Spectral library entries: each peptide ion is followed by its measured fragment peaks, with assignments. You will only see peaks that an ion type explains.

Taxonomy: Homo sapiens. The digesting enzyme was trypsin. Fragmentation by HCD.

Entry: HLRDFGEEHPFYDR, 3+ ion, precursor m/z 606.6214
175.12, 34 y(1)
217.13, 7 int. PF-CO
245.13, 6 int. PF
251.15, 6 b(2)
267.11, 8 int. EH
349.17, 29 y(5)++
417.70, 7 y(6)++
453.21, 11 y(3)
492.73, 13 b(8)++
522.28, 6 b(4)
561.26, 28 b(9)++
600.28, 15 y(4)
697.33, 100 y(5)
855.41, 16 b(7)
956.47, 10 a(8)
984.46, 50 b(8)
1121.52, 12 b(9)
Confidence in the match: confident

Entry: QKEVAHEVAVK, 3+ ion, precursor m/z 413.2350
110.07, 41 Imm-H
129.10, 80 y(1)-H2O
130.09, 53 y(1)-NH3
147.11, 46 y(1)
239.15, 11 b(2)-H2O
240.13, 20 b(2)-NH3
246.18, 13 y(2)
300.16, 10 int. EVA
317.22, 11 y(3)
338.18, 24 b(6)-H2O++
338.68, 12 b(6)-NH3++
341.70, 21 y(6)++
377.22, 12 y(7)++
402.70, 31 b(7)-H2O++
403.20, 28 b(7)-NH3++
407.23, 70 p-H2O+++
407.56, 100 p-NH3+++
416.29, 15 y(4)
426.75, 10 y(8)++
437.21, 10 int. EVAH
452.24, 26 b(8)-H2O++
452.73, 15 b(8)-NH3++
482.27, 11 y(9)-H2O++
487.76, 35 b(9)-H2O++
491.27, 10 y(9)++
537.29, 9 b(10)-H2O++
545.33, 29 y(5)
676.34, 11 b(6)-NH3
682.39, 9 y(6)
805.39, 10 b(7)-NH3
975.49, 17 b(9)-NH3
Confidence in the match: confident

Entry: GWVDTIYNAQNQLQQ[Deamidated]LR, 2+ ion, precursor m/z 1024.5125
159.09, 13 Imm-W
175.12, 21 y(1)
216.11, 18 a(2)
244.11, 72 b(2)
288.20, 25 y(2)
316.15, 12 int. VDT
343.18, 14 b(3)
401.18, 5 int. WVD
417.25, 26 y(3)
458.20, 11 b(4)
531.26, 5 a(5)
541.24, 12 b(5)-H2O
545.31, 31 y(4)
559.25, 22 b(5)
644.34, 8 a(6)
654.32, 18 b(6)-H2O
658.39, 20 y(5)
672.33, 10 b(6)
786.45, 16 y(6)
900.49, 37 y(7)
1011.53, 9 y(8)-NH3
1028.55, 43 y(8)
1099.59, 44 y(9)
1213.63, 61 y(10)
1359.67, 10 y(11)-NH3
1376.69, 100 y(11)
1489.78, 18 y(12)
1590.82, 8 y(13)
1705.85, 12 y(14)
Confidence in the match: confident

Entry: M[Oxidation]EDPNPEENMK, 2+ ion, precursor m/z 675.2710
147.11, 4 y(1)
212.10, 8 int. PN
213.09, 5 b(2)-CH4SO
249.09, 19 a(2)
259.08, 11 b(2)-H2O
277.09, 43 b(2)
328.11, 19 b(3)-CH4SO
392.11, 52 b(3)
392.20, 8 y(3)
747.33, 82 y(6)
861.38, 8 y(7)
941.40, 9 y(8)-NH3
958.43, 100 y(8)
1073.46, 27 y(9)
Confidence in the match: confident